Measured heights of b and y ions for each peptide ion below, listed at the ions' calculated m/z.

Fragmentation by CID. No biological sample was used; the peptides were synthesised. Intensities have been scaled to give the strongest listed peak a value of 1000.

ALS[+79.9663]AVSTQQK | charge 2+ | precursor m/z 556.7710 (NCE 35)
1) 966.43  40 (b9)
2) 928.41  200 (y8)
3) 838.37  40 (b8)
4) 761.42  100 (y7)
5) 690.38  220 (y6)
6) 609.26  30 (b6)
7) 591.31  1000 (y5)
8) 522.23  330 (b5)
9) 521.25  70 (y9++)
10) 504.28  190 (y4)
11) 464.71  40 (y8++)
12) 423.16  40 (b4)
13) 403.23  70 (y3)
14) 352.13  50 (b3)
15) 345.69  10 (y6++)
16) 275.17  50 (y2)
17) 185.13  50 (b2)

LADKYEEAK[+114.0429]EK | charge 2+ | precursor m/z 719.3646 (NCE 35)
1) 1291.62  110 (b10)
2) 1253.60  50 (y9)
3) 1162.57  120 (b9)
4) 1138.57  50 (y8)
5) 1010.48  1000 (y7)
6) 920.44  100 (b8)
7) 849.40  170 (b7)
8) 847.42  600 (y6)
9) 662.82  330 (y10++)
10) 646.31  50 (b10++)
11) 627.30  510 (y9++)
12) 591.31  270 (b5)
13) 589.33  390 (y4)
14) 581.79  10 (b9++)
15) 569.79  510 (y8++)
16) 518.29  190 (y3)
17) 460.72  20 (b8++)
18) 428.25  120 (b4)
19) 425.20  20 (b7++)
20) 360.68  10 (b6++)
21) 300.16  60 (b3)
22) 276.16  40 (y2)

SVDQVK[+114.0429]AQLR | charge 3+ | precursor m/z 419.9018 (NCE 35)
1) 828.51  10 (y6)
2) 729.44  20 (y5)
3) 585.83  30 (y9++)
4) 536.30  1000 (y8++)
5) 529.26  80 (b5)
6) 487.30  260 (y4)
7) 485.75  10 (b8++)
8) 478.79  30 (y7++)
9) 430.19  70 (b4)
10) 386.20  100 (b6++)
11) 365.22  340 (y5++)
12) 302.13  30 (b3)
13) 288.20  60 (y2)
14) 244.15  50 (y4++)
15) 187.11  140 (b2)
16) 175.12  50 (y1)

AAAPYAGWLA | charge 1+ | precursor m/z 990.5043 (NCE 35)
1) 919.47  10 (y9)
2) 901.46  1000 (b9)
3) 848.43  240 (y8)
4) 788.37  490 (b8)
5) 777.39  350 (y7)
6) 602.29  50 (b7)
7) 545.27  50 (b6)
8) 517.28  30 (y5)
9) 474.23  30 (b5)
10) 446.24  10 (y4)